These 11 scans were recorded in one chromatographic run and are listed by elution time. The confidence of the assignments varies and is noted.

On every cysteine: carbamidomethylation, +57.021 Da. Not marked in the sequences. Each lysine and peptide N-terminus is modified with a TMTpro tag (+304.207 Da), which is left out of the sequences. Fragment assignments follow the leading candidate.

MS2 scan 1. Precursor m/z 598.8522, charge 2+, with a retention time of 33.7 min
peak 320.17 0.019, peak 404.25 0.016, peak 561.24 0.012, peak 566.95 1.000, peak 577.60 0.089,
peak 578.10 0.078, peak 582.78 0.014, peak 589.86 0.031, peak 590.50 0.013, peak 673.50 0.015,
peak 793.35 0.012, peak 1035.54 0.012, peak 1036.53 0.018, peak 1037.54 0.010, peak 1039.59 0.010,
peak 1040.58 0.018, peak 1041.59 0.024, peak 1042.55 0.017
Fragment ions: 589.86 is precursor-18^2
Ranking: {"VTVM[Oxidation]ASLR": "possible"}

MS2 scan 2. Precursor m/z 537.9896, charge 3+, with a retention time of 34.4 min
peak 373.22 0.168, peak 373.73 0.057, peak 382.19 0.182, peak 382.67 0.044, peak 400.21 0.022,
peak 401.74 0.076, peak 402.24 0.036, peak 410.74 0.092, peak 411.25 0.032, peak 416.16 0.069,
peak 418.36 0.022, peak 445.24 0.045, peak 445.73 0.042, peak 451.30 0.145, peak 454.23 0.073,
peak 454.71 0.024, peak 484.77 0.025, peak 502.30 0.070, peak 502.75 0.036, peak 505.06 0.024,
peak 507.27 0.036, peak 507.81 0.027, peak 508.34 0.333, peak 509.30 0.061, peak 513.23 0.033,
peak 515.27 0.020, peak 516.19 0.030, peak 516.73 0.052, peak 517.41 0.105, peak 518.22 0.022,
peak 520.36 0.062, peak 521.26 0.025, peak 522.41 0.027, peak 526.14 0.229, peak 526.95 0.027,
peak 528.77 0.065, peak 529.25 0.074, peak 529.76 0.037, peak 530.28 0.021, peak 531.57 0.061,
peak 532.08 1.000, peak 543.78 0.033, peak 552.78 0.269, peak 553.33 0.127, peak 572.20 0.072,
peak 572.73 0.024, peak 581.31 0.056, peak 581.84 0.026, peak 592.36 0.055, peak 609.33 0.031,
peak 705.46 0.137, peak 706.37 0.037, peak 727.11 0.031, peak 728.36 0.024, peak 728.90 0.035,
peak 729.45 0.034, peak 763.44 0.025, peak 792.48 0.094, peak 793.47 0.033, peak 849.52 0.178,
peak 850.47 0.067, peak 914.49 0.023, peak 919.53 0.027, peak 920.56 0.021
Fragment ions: 451.30 is y1 | 508.34 is y2 | 609.33 is y3 | 763.44 is y5 | 382.19 is y5^2 | 410.74 is y6^2 | 705.46 is b4 | 792.48 is b5 | 849.52 is b6 | 552.78 is b9^2 | 373.22 is y5-18^2 | 532.08 is precursor-18^3 | 509.30 is y2 isotope | 706.37 is b4 isotope | 793.47 is b5 isotope | 850.47 is b6 isotope
Ranking: {"STVISGPGTGK": "confident"}

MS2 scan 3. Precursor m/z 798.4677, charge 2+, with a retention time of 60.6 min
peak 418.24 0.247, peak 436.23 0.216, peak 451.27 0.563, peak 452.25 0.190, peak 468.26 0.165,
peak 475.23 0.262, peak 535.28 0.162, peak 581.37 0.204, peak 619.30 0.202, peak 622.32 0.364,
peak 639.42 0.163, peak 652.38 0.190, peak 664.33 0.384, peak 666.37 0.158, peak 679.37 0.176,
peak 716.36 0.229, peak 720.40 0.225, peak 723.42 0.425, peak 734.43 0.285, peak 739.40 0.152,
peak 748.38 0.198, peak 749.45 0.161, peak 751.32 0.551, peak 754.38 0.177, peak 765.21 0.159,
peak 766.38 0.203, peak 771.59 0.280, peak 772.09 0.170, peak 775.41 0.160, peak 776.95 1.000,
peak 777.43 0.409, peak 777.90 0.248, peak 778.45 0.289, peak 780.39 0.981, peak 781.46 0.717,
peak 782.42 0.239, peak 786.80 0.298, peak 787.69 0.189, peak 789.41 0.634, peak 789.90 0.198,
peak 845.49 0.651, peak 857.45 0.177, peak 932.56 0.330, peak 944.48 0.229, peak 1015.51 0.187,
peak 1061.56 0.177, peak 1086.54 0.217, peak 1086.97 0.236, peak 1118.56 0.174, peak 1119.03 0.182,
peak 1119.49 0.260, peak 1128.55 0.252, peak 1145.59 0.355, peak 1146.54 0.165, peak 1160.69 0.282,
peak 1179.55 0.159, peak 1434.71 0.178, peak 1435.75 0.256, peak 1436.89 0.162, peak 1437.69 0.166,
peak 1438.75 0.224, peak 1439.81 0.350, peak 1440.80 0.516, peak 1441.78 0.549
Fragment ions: 451.27 is y1 | 748.38 is y4 | 845.49 is y5 | 932.56 is y6 | 1061.56 is y7 | 1160.69 is y8 | 436.23 is b1 | 535.28 is b2 | 664.33 is b3 | 751.32 is b4 | 1145.59 is b8 | 789.41 is precursor-18^2 | 452.25 is y1 isotope | 1146.54 is b8 isotope
Ranking: {"MVESPPSLK": "confident"}

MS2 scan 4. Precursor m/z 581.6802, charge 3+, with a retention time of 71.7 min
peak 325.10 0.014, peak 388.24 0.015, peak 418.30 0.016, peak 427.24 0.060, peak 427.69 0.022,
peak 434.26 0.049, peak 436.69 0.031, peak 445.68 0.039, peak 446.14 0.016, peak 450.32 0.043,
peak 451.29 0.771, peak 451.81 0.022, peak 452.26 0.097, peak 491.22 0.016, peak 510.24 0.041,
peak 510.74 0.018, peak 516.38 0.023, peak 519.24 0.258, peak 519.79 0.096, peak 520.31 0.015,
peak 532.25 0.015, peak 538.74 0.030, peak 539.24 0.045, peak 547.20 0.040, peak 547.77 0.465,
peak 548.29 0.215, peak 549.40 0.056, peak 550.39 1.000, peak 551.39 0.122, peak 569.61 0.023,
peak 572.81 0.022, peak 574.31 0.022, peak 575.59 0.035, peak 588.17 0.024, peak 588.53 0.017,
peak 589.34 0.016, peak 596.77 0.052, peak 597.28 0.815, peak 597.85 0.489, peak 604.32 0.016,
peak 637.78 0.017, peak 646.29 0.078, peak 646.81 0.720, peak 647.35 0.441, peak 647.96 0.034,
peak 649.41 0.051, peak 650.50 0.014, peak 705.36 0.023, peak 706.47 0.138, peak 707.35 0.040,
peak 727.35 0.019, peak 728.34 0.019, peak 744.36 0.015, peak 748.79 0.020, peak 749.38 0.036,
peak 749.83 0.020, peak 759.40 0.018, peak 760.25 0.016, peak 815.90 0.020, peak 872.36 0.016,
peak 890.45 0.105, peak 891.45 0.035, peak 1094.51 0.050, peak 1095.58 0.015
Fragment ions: 451.29 is y1 | 550.39 is y2 | 649.41 is y3 | 706.47 is y4 | 427.24 is y5^2 | 705.36 is b4 | 890.45 is b6 | 445.68 is b6^2 | 1094.51 is b8 | 547.77 is b8^2 | 597.28 is b9^2 | 646.81 is b10^2 | 436.69 is b6-18^2 | 510.24 is b7-18^2 | 538.74 is b8-18^2 | 519.24 is b7^2 or a2 | 551.39 is y2 isotope | 650.50 is y3 isotope | 707.35 is y4 isotope | 891.45 is b6 isotope | 1095.58 is b8 isotope
Ranking: {"ELGTGQFGVVK": "confident"}

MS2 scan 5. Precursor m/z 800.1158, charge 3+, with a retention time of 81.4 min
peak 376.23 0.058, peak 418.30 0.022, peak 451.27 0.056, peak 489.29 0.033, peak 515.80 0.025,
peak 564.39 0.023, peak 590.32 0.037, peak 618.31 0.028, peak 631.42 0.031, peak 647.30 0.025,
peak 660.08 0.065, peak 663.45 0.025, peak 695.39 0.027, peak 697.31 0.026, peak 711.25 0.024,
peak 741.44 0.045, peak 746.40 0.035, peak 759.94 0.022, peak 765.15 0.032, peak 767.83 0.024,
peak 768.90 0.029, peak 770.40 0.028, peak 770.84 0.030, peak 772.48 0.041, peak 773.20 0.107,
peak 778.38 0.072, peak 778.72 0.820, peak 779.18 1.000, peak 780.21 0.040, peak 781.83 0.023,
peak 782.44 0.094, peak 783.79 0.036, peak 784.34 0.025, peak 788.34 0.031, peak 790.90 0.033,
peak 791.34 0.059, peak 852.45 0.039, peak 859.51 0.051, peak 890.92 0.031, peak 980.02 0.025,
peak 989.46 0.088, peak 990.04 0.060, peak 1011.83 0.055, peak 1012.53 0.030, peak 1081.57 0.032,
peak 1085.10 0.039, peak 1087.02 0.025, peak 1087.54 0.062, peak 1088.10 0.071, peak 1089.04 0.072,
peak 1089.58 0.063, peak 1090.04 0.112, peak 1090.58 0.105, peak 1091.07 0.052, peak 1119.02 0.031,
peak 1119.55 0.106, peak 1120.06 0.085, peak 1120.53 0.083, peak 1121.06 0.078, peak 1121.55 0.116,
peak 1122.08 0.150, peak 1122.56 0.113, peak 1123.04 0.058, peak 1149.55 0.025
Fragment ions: 451.27 is y1 | 695.39 is y3 | 770.40 is y11^2 | 376.23 is b1 | 489.29 is b2 | 618.31 is b3 | 746.40 is b4 | 859.51 is b5
Ranking: {"ALEQLNGFELAGRPM[Oxidation]K": "probable"}

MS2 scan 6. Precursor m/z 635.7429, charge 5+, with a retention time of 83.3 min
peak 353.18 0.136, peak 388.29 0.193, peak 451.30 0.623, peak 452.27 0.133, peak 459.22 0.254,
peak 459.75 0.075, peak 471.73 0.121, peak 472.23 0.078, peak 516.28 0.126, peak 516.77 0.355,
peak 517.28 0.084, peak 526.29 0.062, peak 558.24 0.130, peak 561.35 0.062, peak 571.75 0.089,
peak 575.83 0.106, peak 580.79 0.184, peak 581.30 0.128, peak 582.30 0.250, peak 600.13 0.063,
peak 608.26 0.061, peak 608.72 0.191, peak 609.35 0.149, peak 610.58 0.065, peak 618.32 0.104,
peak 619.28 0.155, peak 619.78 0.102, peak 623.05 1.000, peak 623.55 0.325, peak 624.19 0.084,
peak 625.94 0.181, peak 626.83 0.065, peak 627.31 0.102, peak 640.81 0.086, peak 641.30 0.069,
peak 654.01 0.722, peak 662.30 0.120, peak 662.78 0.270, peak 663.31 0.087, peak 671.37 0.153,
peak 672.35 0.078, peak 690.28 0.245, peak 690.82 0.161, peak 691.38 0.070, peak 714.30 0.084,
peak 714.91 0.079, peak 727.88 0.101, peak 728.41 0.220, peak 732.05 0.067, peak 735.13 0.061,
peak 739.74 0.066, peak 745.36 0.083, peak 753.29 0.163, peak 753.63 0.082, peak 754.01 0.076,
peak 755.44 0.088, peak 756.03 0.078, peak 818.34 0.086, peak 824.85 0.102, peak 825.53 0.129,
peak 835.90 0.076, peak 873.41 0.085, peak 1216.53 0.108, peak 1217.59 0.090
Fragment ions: 459.22 is y3 | 558.24 is y4 | 671.37 is y5 | 1216.53 is y10 | 608.72 is y10^2 | 824.85 is y11^2 | 353.18 is b3^2 | 640.81 is b8^2 | 690.28 is b9^2 | 654.01 is b11^3 | 873.41 is b17^3 | 516.77 is b6^2 or y8^2 | 753.63 is y16^3 or b14^3 | 818.34 is y6 or b4 | 672.35 is y5 isotope | 1217.59 is y10 isotope
Ranking: {"REDIVDTM[Oxidation]VFKPSDVM[Oxidation]LVHFR": "confident"}

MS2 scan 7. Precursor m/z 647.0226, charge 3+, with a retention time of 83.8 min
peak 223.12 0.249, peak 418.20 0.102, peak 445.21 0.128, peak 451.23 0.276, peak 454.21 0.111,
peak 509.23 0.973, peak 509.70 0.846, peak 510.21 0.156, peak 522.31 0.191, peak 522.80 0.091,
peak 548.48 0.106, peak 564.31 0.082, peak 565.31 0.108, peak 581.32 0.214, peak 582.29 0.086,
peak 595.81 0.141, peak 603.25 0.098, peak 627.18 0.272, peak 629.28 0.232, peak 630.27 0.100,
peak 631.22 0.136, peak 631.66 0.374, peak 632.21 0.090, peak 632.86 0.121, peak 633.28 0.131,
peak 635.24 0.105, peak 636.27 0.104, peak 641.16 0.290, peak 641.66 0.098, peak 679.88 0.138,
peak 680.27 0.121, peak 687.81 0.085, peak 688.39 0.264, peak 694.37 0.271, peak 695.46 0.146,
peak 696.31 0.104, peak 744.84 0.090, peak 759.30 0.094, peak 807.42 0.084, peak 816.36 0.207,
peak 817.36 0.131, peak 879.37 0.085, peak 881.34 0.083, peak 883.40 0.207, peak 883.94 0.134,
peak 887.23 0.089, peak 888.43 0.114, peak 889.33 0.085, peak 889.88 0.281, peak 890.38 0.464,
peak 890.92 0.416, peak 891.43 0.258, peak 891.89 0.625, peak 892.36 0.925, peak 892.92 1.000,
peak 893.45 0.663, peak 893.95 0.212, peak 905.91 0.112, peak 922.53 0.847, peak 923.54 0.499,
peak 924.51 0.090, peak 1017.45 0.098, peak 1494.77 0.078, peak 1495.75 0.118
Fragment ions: 445.21 is y3 | 223.12 is y3^2 | 1017.45 is y9 | 509.23 is y9^2 | 679.88 is y12^2 | 418.20 is b1 | 581.32 is b2 | 694.37 is b3 | 807.42 is b4 | 922.53 is b5 | 1494.77 is b11 | 883.40 is b13^2 | 759.30 is y6-17 | 641.16 is precursor-18^3 | 695.46 is b3 isotope | 923.54 is b5 isotope
Ranking: {"LYLIDLAGSEDNRR": "confident"}

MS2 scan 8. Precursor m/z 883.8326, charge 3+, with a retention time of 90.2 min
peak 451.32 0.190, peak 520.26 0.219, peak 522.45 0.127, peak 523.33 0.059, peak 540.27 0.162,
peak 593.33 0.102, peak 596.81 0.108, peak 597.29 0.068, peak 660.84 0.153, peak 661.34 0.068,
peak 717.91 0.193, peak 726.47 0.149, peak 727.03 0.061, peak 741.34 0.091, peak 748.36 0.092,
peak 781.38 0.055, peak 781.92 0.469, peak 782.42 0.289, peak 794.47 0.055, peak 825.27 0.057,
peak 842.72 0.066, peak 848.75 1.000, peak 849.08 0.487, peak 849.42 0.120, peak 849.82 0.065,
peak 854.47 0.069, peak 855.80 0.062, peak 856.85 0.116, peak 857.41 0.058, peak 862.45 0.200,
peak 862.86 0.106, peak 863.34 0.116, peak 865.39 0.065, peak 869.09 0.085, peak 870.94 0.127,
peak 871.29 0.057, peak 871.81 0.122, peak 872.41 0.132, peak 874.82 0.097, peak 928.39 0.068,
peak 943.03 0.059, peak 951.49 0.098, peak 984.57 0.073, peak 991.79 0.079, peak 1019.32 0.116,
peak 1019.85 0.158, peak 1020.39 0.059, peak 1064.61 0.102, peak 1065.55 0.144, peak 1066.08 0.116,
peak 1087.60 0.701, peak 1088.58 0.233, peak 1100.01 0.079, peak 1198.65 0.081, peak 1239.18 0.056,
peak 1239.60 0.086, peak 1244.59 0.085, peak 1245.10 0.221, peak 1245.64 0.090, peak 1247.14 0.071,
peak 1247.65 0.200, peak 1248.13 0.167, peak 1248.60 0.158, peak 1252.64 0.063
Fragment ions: 520.26 is y4 | 748.36 is y6 | 1087.60 is y9 | 540.27 is b4^2 | 596.81 is b5^2 | 660.84 is b6^2 | 717.91 is b7^2 | 781.92 is b8^2 | 951.49 is b11^2 | 1065.55 is b13^2 | 1088.58 is y9 isotope
Ranking: {"KVNELQNQPLELDTMLR": "probable"}

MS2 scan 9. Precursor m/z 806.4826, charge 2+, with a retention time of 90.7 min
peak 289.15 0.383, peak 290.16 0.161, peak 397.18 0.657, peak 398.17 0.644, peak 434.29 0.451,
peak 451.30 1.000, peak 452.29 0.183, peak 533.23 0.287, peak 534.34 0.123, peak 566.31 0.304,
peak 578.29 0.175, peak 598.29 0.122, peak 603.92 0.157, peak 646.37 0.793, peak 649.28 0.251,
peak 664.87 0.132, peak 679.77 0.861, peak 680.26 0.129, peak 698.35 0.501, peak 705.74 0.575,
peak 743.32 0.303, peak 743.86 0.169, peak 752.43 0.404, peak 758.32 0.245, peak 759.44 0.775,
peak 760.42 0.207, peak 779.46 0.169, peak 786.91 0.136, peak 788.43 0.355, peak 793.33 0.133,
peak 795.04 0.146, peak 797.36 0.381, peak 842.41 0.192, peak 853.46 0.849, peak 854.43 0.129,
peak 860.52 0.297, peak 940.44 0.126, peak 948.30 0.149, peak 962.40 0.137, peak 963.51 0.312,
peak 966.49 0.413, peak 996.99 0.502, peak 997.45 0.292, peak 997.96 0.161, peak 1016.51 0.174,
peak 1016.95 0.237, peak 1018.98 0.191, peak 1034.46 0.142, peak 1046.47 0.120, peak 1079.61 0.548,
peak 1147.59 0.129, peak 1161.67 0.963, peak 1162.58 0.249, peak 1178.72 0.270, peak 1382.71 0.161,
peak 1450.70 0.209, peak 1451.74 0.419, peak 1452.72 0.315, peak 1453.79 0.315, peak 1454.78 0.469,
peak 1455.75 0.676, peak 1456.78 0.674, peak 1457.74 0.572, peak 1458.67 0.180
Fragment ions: 451.30 is y1 | 566.31 is y2 | 752.43 is y3 | 853.46 is y4 | 966.49 is y5 | 1079.61 is y6 | 1178.72 is y7 | 434.29 is b1 | 533.23 is b2 | 646.37 is b3 | 759.44 is b4 | 860.52 is b5 | 1046.47 is b6 | 1161.67 is b7 | 842.41 is b5-18 | 797.36 is precursor-18^2 | 452.29 is y1 isotope | 534.34 is b2 isotope | 760.42 is b4 isotope | 854.43 is y4 isotope | 1162.58 is b7 isotope
Ranking: {"EVLITWDK": "confident"}

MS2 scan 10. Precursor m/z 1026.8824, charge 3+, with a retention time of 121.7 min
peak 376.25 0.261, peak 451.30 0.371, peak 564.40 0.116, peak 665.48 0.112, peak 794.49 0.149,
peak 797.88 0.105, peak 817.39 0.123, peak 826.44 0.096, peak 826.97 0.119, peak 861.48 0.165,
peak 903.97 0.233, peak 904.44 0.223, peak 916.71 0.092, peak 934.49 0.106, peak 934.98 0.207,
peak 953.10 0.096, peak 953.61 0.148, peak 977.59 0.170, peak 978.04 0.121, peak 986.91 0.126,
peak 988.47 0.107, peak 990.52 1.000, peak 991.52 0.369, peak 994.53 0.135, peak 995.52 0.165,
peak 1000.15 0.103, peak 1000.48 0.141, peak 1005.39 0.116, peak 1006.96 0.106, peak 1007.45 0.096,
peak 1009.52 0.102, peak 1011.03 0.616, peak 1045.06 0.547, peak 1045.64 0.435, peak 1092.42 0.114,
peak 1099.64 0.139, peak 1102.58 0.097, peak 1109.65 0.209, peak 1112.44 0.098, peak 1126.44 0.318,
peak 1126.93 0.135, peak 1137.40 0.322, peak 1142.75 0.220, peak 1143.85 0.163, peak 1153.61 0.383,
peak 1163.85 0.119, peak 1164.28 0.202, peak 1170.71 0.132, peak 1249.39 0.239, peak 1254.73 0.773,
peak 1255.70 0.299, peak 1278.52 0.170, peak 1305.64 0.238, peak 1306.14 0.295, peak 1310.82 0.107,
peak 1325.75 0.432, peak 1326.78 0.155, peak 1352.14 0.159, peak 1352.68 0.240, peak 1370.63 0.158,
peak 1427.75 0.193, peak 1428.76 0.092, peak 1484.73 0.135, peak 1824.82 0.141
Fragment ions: 451.30 is y1 | 564.40 is y2 | 665.48 is y3 | 794.49 is y4 | 994.53 is y6 | 1254.73 is y8 | 1325.75 is y9 | 797.88 is y12^2 | 826.44 is y13^2 | 1045.06 is y17^2 | 1109.65 is y18^2 | 1352.14 is y22^2 | 376.25 is b1 | 861.48 is b5 | 990.52 is b6 | 1370.63 is b9 | 1427.75 is b10 | 1484.73 is b11 | 1824.82 is b15 | 977.59 is y6-17 | 903.97 is b15-18^2 | 1305.64 is b22-18^2 | 991.52 is b6 isotope | 1255.70 is y8 isotope | 1326.78 is y9 isotope | 1428.76 is b10 isotope
Ranking: {"APPYQEPPWGGPATAPYSLETLK": "confident"}

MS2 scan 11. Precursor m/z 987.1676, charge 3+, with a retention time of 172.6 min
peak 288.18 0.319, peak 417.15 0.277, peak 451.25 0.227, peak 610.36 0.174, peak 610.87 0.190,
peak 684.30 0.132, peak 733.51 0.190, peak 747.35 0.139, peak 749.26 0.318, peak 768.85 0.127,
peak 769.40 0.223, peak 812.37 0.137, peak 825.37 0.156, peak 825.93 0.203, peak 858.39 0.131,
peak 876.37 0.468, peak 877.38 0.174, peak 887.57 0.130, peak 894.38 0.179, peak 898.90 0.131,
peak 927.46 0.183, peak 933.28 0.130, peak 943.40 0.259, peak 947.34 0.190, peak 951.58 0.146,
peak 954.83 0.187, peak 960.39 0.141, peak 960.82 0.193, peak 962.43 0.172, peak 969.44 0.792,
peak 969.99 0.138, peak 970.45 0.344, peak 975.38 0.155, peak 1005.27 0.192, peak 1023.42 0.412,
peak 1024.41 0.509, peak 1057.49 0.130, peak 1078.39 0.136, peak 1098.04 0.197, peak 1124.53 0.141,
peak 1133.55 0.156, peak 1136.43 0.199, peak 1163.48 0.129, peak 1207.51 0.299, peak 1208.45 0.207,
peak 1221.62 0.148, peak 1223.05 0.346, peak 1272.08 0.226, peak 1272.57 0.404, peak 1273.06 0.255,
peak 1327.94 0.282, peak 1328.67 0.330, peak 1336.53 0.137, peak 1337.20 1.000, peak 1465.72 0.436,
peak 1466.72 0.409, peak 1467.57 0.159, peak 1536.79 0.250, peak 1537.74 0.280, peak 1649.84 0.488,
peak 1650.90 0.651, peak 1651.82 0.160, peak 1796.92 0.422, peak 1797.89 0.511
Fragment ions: 288.18 is y3 | 417.15 is y4 | 1005.27 is y9 | 1163.48 is y11 | 1465.72 is b10 | 733.51 is b10^2 | 1536.79 is b11 | 768.85 is b11^2 | 1649.84 is b12 | 825.93 is b12^2 | 1796.92 is b13 | 898.90 is b13^2 | 927.46 is b14^2 | 1223.05 is b19^2 | 1272.57 is b20^2 | 1336.53 is b21^2 | 1466.72 is b10 isotope | 1537.74 is b11 isotope | 1797.89 is b13 isotope
Ranking: {"NIATYEEQLVALFGTNM[Oxidation]DIVEPTA": "probable"}

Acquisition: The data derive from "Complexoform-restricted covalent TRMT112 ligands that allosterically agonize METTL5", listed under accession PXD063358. Sample organism: Homo sapiens. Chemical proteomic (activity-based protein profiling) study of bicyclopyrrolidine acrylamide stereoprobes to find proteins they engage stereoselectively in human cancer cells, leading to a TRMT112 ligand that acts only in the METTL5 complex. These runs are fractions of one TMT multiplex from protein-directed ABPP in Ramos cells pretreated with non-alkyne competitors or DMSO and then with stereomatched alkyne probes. Sample details: strain: Ramos; material: cells; extract: streptavidin enrichment of probe-labelled proteins (protein-directed ABPP); method: TMT multiplex, MS3, Orbitrap; multiplexed conditions: DMSO or competitors FWG-1A, FWG-1B, FWG-2A, FWG-2B (50 µM, 3 h) followed by alkyne probes FWG-3A, FWG-3B, FWG-4A, FWG-4B (10 µM, 1 h); fraction: 08. Digestion: trypsin. Fragmentation technique: CID. Fragment m/z values are accurate only to about 0.5.